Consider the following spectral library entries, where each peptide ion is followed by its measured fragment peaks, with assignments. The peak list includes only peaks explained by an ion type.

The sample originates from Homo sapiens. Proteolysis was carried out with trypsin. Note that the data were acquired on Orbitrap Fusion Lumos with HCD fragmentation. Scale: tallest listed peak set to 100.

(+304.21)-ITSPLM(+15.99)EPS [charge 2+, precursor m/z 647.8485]
183.149 2.08 "PL-CO internal"; 185.092 2.43 "y2-H2O+"; 203.103 100.00 "y2+"; 211.144 2.47 "PL internal";
249.090 4.13 "M(+15.99)E-CO internal"; 259.075 6.89 "M(+15.99)E-H2O internal"; 277.085 12.41 "M(+15.99)E internal"; 305.215 3.11 "intact tag";
314.135 3.81 "y3-H2O+"; 332.145 1.77 "y3+"; 358.180 8.78 "PLM(+15.99) internal"; 390.304 7.83 "a1+";
418.299 25.98 "b1+"; 487.222 4.64 "PLM(+15.99)E internal"; 501.336 1.56 "b2-H2O+"; 519.347 17.10 "b2+";
578.384 4.66 "a3+"; 588.368 25.73 "b3-H2O+"; 606.379 57.28 "b3+"; 615.848 2.26 "p-CH4SO++";
675.437 2.62 "a4+"; 685.420 3.25 "b4-H2O+"; 703.431 2.62 "b4+"; 788.521 12.27 "a5+";
816.516 50.49 "b5+"; 899.553 11.98 "b6-CH4SO+"; 963.550 12.45 "b6+"; 1028.594 14.55 "b7-CH4SO+";
1064.598 5.47 "a7+"; 1092.592 16.04 "b7+"
Chance of being right: 99%